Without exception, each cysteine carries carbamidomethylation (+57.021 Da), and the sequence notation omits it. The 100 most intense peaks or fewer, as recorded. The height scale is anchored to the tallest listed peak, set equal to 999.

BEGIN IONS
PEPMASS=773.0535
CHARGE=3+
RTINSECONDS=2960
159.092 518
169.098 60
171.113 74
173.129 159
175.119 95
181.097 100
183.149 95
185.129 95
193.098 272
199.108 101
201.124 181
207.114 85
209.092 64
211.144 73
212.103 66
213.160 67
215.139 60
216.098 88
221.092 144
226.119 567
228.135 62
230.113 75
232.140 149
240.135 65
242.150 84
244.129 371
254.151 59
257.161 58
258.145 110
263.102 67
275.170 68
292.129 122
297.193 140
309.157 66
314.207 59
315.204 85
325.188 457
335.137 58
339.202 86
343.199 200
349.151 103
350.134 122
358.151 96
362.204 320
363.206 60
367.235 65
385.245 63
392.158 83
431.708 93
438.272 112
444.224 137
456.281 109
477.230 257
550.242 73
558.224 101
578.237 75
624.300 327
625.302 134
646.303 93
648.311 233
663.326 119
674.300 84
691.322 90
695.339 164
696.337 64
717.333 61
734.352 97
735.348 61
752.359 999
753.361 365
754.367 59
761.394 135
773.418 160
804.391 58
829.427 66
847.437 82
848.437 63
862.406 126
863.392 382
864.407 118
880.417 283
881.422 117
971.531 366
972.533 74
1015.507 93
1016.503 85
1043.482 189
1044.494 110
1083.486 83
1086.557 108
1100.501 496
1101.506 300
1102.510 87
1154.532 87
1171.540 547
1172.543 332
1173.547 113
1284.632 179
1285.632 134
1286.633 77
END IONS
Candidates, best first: {"AATVLGYNGWLAGYQGAFDSQK": 0.99}
Mods: none | Theoretical neutral mass: 2316.1175 Da | Error: +9.1 ppm | Share of listed intensity explained: 76% | Backbone bonds with an ion: 15 of 21 | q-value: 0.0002 | Protein: Mitochondrial voltage-dependent anion channel (VDAC, M1PVC8) | Residues: 139-160
Explained peaks: 275.170 y2; 362.204 y3; 477.230 y4; 624.300 y5; 695.339 y6; 752.359 y7; 880.417 y8; 1043.482 y9; 1100.501 y10; 1171.540 y11; 1284.632 y12; 244.129 b3; 343.199 b4; 456.281 b5; 847.437 b9; 257.161 y2-H2O; 258.145 y2-NH3; 230.113 y4-H2O^2+; 734.352 y7-H2O; 862.406 y8-H2O; 863.392 y8-NH3; 431.708 y8-H2O^2+; 1083.486 y10-NH3; 226.119 b3-H2O; 325.188 b4-H2O; 438.272 b5-H2O; 829.427 b9-H2O; 1015.507 b10-H2O; 315.204 a4; 171.113 int LG; 173.129 int TV-CO; 185.129 int LA; 193.098 int GY-CO; 201.124 int TV; 213.160 int VL; 216.098 int SQ; 221.092 int GY; 242.150 int LAG; 263.102 int FD; 292.129 int YQ; 314.207 int TVL; 335.137 int GYN; 349.151 int GYQ; 350.134 int FDS; 358.151 int NGW; 385.245 int ATVL; 392.158 int GYNG; 159.092 imm W; 363.206 y3 13C; 625.302 y5 13C; 696.337 y6 13C; 753.361 y7 13C; 754.367 y7 13C2; 848.437 b9 13C; 881.422 y8 13C; 1016.503 b10-H2O 13C; 1044.494 y9 13C; 1101.506 y10 13C; 1102.510 y10 13C2; 1172.543 y11 13C; 1173.547 y11 13C2; 1285.632 y12 13C; 1286.633 y12 13C2

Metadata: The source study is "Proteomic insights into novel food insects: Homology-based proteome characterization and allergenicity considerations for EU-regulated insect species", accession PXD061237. Experimental condition: material: dried whole insect powder. Digested with trypsin. Spectrometer: Q Exactive HF.